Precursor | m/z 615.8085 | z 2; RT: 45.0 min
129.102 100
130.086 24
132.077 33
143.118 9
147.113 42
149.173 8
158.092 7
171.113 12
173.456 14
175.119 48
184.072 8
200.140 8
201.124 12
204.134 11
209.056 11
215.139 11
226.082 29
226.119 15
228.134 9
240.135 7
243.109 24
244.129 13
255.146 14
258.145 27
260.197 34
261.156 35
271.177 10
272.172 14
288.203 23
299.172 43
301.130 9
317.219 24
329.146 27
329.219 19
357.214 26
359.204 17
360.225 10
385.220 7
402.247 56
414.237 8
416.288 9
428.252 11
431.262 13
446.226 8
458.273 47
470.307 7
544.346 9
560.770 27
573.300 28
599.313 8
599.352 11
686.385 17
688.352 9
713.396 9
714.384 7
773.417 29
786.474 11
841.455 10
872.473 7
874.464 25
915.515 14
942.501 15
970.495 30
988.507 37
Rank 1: NQNTSLDVSPR - firm, 99%
Share of listed intensity explained: 29%; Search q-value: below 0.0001; Source protein: Hydrolase, alpha/beta domain protein (HMPREF0397_0645, D5RBR0); Protein positions: 275-285; Species: Fusobacterium nucleatum
Explained peaks: y1-NH3 (158.092) | y1 (175.119) | b2-NH3 (226.082) | b2 (243.109) | y2-NH3 (255.146) | y2 (272.172) | y3 (359.204) | y4 (458.273) | y5 (573.300) | y6 (686.385) | y7 (773.417) | y8 (874.464) | y9-H2O (970.495) | y9 (988.507)
Likely co-fragmented peptide: RLTVENQELK [z=2] - y1 (147.113) | y2 (260.197) | b4 (470.307) | b5 (599.352) | b6 (713.396) | b7 (841.455)

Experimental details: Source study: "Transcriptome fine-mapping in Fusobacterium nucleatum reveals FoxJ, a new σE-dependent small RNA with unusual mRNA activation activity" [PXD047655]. Organism(s): Fusobacterium nucleatum subsp. nucleatum ATCC 23726. The peptides result from digestion with trypsin. Data were collected with HCD fragmentation on Orbitrap Fusion.